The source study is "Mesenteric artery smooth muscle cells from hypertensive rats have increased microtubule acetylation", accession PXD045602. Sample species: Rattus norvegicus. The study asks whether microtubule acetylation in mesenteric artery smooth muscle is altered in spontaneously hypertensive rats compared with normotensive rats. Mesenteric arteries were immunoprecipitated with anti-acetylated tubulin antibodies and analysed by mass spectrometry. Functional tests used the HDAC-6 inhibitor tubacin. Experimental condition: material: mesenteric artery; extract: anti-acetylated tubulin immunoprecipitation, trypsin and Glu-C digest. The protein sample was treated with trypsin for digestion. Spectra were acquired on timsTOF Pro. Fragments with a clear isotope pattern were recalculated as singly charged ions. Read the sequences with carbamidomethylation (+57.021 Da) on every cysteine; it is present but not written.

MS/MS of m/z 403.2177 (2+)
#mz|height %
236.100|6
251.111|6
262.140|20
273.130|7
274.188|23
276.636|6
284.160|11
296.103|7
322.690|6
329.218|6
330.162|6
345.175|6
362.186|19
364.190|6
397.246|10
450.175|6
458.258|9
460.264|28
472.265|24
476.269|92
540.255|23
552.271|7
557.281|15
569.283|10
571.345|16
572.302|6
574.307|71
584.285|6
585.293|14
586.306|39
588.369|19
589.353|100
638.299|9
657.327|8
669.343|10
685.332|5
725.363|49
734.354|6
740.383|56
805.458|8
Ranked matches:
#1 ESLKDIT (50%)
#2 something unlisted (50%)
Precursor neutral mass: 804.421 Da
Peak assignments: 329.218 [SLK internal], 330.162 [b3], 458.258 [b4], 476.269 [y4], 571.345 [y5-H2O], 589.353 [y5], 669.343 [b6-NH3]